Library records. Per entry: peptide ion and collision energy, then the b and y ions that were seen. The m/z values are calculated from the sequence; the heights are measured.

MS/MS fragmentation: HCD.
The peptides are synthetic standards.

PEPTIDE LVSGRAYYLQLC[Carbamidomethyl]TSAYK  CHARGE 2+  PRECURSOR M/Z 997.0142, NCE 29
147.113 , 72 "y1" / 310.176 , 100 "y2" / 381.213 , 37 "y3" / 468.245 , 52 "y4" / 513.314 , 20 "b5" /
569.293 , 42 "y5" / 576.314 , 42 "b10(2+)" / 632.856 , 33 "b11(2+)" / 712.871 , 39 "b12(2+)" / 729.324 , 49 "y6" /
747.415 , 47 "b7" / 842.408 , 62 "y7" / 890.938 , 47 "y15(2+)" / 910.478 , 67 "b8" / 970.466 , 33 "y8" /
1023.562 , 74 "b9" / 1083.550 , 36 "y9" / 1151.621 , 87 "b10" / 1246.614 , 18 "y10" / 1264.705 , 88 "b11" /
1424.735 , 37 "b12" / 1525.783 , 30 "b13" / 1683.852 , 59 "b15" / 1846.916 , 34 "b16"

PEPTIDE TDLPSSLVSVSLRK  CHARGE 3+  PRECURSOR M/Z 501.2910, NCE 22
217.082 , 18 "b2" / 330.166 , 8 "b3" / 503.330 , 2 "y4" / 538.327 , 5 "y10(2+)" / 586.854 , 100 "y11(2+)" /
643.396 , 38 "y12(2+)" / 689.430 , 3 "y6" / 700.909 , 8 "y13(2+)" / 788.499 , 1 "y7"

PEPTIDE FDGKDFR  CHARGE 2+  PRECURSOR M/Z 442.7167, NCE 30
175.119 , 9 "y1" / 263.103 , 18 "b2" / 311.669 , 53 "y5(2+)" / 320.124 , 2 "b3" / 322.187 , 100 "y2" /
369.182 , 45 "y6(2+)" / 437.214 , 36 "y3" / 448.219 , 2 "b4" / 563.246 , 15 "b5" / 565.309 , 6 "y4" /
622.331 , 64 "y5" / 737.358 , 44 "y6"

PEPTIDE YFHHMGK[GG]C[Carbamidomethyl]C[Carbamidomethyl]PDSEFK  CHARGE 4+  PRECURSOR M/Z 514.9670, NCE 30
147.113 , 29 "y1" / 293.132 , 3 "b4(2+)" / 294.181 , 56 "y2" / 311.139 , 9 "b2" / 358.652 , 3 "b5(2+)" /
361.671 , 36 "y6(2+)" / 387.163 , 3 "b6(2+)" / 392.501 , 5 "b8(3+)" / 423.224 , 9 "y3" / 441.687 , 11 "y7(2+)" /
445.844 , 11 "b9(3+)" / 447.857 , 3 "y10(3+)" / 448.198 , 21 "b3" / 478.195 , 3 "b10(3+)" / 508.232 , 8 "b7(2+)" /
510.256 , 71 "y4" / 516.537 , 5 "b11(3+)" / 521.702 , 4 "y8(2+)" / 545.548 , 3 "b12(3+)" / 582.910 , 16 "y13(3+)" /
585.257 , 13 "b4" / 588.247 , 15 "b8(2+)" / 625.283 , 42 "y5" / 631.932 , 18 "y14(3+)" / 642.771 , 4 "y9(2+)" /
668.263 , 15 "b9(2+)" / 671.282 , 7 "y10(2+)" / 722.336 , 100 "y6" / 736.802 , 7 "y11(2+)" / 773.319 , 5 "b6" /
774.302 , 5 "b11(2+)" / 805.331 , 8 "y12(2+)" / 873.861 , 4 "y13(2+)" / 882.366 , 8 "y7" / 1015.457 , 3 "b7" /
1042.397 , 5 "y8"

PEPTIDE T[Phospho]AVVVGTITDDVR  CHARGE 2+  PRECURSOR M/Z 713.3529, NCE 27
175.119 , 5 "y1" / 274.187 , 14 "y2" / 352.127 , 54 "b3" / 389.214 , 5 "y3" / 451.195 , 8 "b4" /
537.793 , 5 "y10(2+)" / 550.264 , 4 "b5" / 605.289 , 12 "y5" / 718.373 , 10 "y6" / 819.421 , 16 "y7" /
876.442 , 100 "y8" / 975.511 , 59 "y9" / 1074.579 , 91 "y10"

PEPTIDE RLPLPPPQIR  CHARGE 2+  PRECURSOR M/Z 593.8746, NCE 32
175.119 , 82 "y1" / 270.192 , 40 "b2" / 288.203 , 6 "y2" / 289.195 , 22 "b5(2+)" / 305.687 , 4 "y5(2+)" /
337.721 , 17 "b6(2+)" / 354.214 , 39 "y6(2+)" / 386.247 , 7 "b7(2+)" / 450.277 , 5 "b8(2+)" / 459.282 , 3 "y8(2+)" /
480.329 , 73 "b4" / 506.819 , 3 "b9(2+)" / 513.314 , 3 "y4" / 515.824 , 2 "y9(2+)" / 577.382 , 18 "b5" /
610.367 , 11 "y5" / 674.435 , 4 "b6" / 707.420 , 63 "y6" / 771.488 , 14 "b7" / 820.504 , 5 "y7" /
899.546 , 31 "b8" / 917.557 , 100 "y8" / 1012.630 , 20 "b9" / 1030.641 , 46 "y9"

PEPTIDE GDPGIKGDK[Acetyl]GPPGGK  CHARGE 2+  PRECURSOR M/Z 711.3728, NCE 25
440.214 , 3 "b5" / 455.261 , 1 "y5" / 512.283 , 1 "y6" / 625.349 , 100 "y13(2+)" / 682.388 , 3 "y7" /
740.357 , 1 "b8" / 854.437 , 3 "y9" / 982.532 , 3 "y10"

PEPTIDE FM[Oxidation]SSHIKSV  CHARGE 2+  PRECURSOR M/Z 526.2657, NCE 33
118.086 , 20 "y1" / 205.118 , 86 "y2" / 292.182 , 4 "y5(2+)" / 295.111 , 55 "b2" / 333.213 , 66 "y3" /
382.143 , 6 "b3" / 424.210 , 21 "b7(2+)" / 446.297 , 23 "y4" / 452.731 , 26 "y8(2+)" / 467.726 , 30 "b8(2+)" /
583.356 , 24 "y5" / 606.234 , 51 "b5" / 670.388 , 15 "y6" / 719.318 , 44 "b6" / 757.420 , 100 "y7" /
847.413 , 21 "b7" / 904.456 , 31 "y8"

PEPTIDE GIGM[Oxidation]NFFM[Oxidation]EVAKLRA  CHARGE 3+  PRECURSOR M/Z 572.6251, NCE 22
171.113 , 22 "b2" / 228.134 , 6 "b3" / 375.170 , 7 "b4" / 467.263 , 3 "y8(2+)" / 540.797 , 21 "y9(2+)" /
558.372 , 2 "y5" / 614.331 , 13 "y10(2+)" / 636.281 , 1 "b6" / 671.353 , 31 "y11(2+)" / 744.871 , 8 "y12(2+)" /
773.381 , 100 "y13(2+)"

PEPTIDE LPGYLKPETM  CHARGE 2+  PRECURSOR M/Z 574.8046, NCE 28
150.058 , 5 "y1" / 211.144 , 7 "b2" / 251.106 , 5 "y2" / 268.166 , 2 "b3" / 431.229 , 6 "b4" /
477.201 , 8 "y4" / 500.279 , 3 "b9(2+)" / 518.263 , 100 "y9(2+)" / 544.313 , 2 "b5" / 605.296 , 4 "y5" /
672.408 , 1 "b6" / 718.380 , 5 "y6" / 881.444 , 2 "y7" / 898.503 , 2 "b8" / 938.465 , 11 "y8" /
1035.518 , 4 "y9"

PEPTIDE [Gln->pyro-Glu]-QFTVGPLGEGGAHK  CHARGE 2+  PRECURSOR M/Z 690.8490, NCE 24
147.113 , 8 "y1" / 284.172 , 5 "y2" / 355.209 , 2 "y3" / 360.155 , 31 "b3" / 412.230 , 2 "y4" /
433.230 , 19 "y9(2+)" / 459.224 , 28 "b4" / 461.741 , 65 "y10(2+)" / 469.252 , 14 "y5" / 511.275 , 30 "y11(2+)" /
516.245 , 26 "b5" / 561.799 , 17 "y12(2+)" / 598.294 , 6 "y6" / 613.298 , 3 "b6" / 655.316 , 41 "y7" /
726.382 , 7 "b7" / 768.400 , 6 "y8" / 783.404 , 3 "b8" / 865.453 , 52 "y9" / 912.446 , 2 "b9" /
922.474 , 100 "y10" / 1021.543 , 5 "y11" / 1234.585 , 8 "b13"

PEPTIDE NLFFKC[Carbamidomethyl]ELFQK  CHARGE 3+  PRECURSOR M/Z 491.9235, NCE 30
147.113 , 40 "y1" / 275.171 , 31 "y2" / 325.687 , 3 "b5(2+)" / 405.702 , 2 "b6(2+)" / 412.702 , 5 "y6(2+)" /
422.240 , 73 "y3" / 470.223 , 3 "b7(2+)" / 476.750 , 10 "y7(2+)" / 535.324 , 53 "y4" / 550.284 , 17 "y8(2+)" /
623.818 , 17 "y9(2+)" / 650.366 , 4 "b5" / 664.366 , 38 "y5" / 680.360 , 10 "y10(2+)" / 810.397 , 3 "b6" /
824.397 , 100 "y6" / 939.439 , 20 "b7" / 952.492 , 3 "y7" / 1052.523 , 3 "b8" / 1099.560 , 3 "y8"

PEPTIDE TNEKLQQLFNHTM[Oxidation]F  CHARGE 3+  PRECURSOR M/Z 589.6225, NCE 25
166.086 , 78 "y1" / 216.098 , 51 "b2" / 237.121 , 7 "b4(2+)" / 313.122 , 13 "y2" / 345.140 , 13 "b3" /
357.693 , 15 "b6(2+)" / 406.673 , 12 "y6(2+)" / 414.169 , 7 "y3" / 421.722 , 64 "b7(2+)" / 473.235 , 3 "b4" /
478.264 , 22 "b8(2+)" / 527.245 , 4 "y8(2+)" / 551.228 , 13 "y4" / 586.320 , 13 "b5" / 665.271 , 34 "y5" /
677.349 , 5 "b11(2+)" / 711.864 , 13 "y11(2+)" / 714.378 , 23 "b6" / 727.873 , 11 "b12(2+)" / 776.385 , 75 "y12(2+)" /
801.391 , 34 "b13(2+)" / 812.340 , 100 "y6" / 833.406 , 35 "y13(2+)" / 842.437 , 31 "b7" / 925.424 , 35 "y7" /
955.521 , 7 "b8" / 1053.482 , 8 "y8"

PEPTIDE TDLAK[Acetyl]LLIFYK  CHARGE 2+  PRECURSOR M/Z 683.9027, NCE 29
147.113 , 30 "y1" / 217.082 , 68 "b2" / 310.176 , 46 "y2" / 330.166 , 57 "b3" / 401.203 , 18 "b4" /
457.245 , 85 "y3" / 483.805 , 16 "y7(2+)" / 519.323 , 9 "y8(2+)" / 570.329 , 55 "y4" / 571.309 , 24 "b5" /
575.865 , 33 "y9(2+)" / 683.413 , 61 "y5" / 684.393 , 27 "b6" / 796.497 , 98 "y6" / 797.477 , 32 "b7" /
910.561 , 6 "b8" / 966.602 , 99 "y7" / 1037.639 , 100 "y8" / 1057.629 , 1 "b9" / 1150.723 , 33 "y9" /
1265.750 , 6 "y10"